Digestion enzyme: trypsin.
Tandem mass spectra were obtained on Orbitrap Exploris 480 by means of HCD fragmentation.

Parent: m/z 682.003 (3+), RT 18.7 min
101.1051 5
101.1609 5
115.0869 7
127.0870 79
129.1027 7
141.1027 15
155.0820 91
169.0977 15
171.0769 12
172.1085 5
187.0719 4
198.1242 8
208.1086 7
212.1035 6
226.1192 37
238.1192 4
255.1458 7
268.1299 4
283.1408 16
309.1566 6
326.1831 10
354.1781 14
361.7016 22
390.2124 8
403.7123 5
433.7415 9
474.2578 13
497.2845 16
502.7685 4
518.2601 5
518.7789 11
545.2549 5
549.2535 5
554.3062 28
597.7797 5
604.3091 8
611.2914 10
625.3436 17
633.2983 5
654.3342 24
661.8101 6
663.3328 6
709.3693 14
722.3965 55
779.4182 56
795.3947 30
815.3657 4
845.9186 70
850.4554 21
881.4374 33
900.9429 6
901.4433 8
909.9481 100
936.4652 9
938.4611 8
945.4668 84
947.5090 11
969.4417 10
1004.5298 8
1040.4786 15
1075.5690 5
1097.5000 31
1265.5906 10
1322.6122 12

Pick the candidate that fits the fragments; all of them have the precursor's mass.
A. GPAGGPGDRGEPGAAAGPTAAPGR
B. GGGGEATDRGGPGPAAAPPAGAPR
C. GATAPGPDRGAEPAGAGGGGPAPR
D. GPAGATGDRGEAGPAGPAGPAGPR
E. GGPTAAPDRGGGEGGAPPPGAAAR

D fits best. For the b and y ions, the match counts are 6 for A, 1 for B, 5 for C, 32 for D and 3 for E.

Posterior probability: 0.99
Peak annotations:
127.0870  a2
141.1027  internal PA-CO
155.0820  b2
169.0977  internal PA
187.0719  internal GE
198.1242  a3
208.1086  b3-H2O
226.1192  b3
255.1458  y2-NH3
283.1408  b4
326.1831  a5
354.1781  b5
361.7016  y8 2+
390.2124  y9 2+
474.2578  y11 2+
497.2845  y5
502.7685  y12 2+
549.2535  b13 2+
554.3062  y6
597.7797  b14 2+
625.3436  y7
633.2983  b15 2+
661.8101  b16 2+
709.3693  y16 2+
722.3965  y8
779.4182  y9
795.3947  y18 2+
845.9186  y19 2+
850.4554  y10
881.4374  y20 2+
900.9429  y21-H2O 2+
901.4433  y21-NH3 2+
909.9481  y21 2+
936.4652  y22-H2O 2+
945.4668  y22 2+
947.5090  y11
969.4417  b11
1004.5298  y12
1040.4786  b12
1075.5690  y13
1097.5000  b13
1265.5906  b15
1322.6122  b16